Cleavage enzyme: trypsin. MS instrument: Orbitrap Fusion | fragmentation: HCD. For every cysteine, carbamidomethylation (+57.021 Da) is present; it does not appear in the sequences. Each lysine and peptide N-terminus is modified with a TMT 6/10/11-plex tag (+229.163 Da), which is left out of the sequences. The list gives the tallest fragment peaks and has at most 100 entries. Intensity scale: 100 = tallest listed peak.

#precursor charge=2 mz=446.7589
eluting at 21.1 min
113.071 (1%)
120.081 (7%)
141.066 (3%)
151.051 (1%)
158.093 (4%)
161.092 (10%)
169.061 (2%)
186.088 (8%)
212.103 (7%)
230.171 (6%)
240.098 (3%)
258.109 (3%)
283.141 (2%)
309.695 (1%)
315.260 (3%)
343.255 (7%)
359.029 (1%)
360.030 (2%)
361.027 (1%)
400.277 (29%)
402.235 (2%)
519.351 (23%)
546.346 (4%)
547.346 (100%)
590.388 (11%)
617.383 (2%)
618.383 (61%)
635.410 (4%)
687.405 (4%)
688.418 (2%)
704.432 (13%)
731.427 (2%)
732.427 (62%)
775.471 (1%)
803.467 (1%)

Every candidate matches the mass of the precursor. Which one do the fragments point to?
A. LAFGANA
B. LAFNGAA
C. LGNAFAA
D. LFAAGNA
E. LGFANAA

Answer: E
Matched b and y ion counts: 3 for A, 4 for B, 5 for C, 2 for D and 7 for E.

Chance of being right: 0.99
Interpreted peaks: 547.35 is b3 | 732.43 is b5 | 618.38 is b4 | 400.28 is b2 | 519.35 is a3 | 704.43 is a5 | 590.39 is a4 | 161.09 is y2 | 186.09 is int AN | 120.08 is immonium F | 343.26 is b1 | 230.17 is cleaved tag | 158.09 is int AN-CO | 315.26 is a1 | 258.11 is y3-NH3 | 803.47 is b6 | 775.47 is a6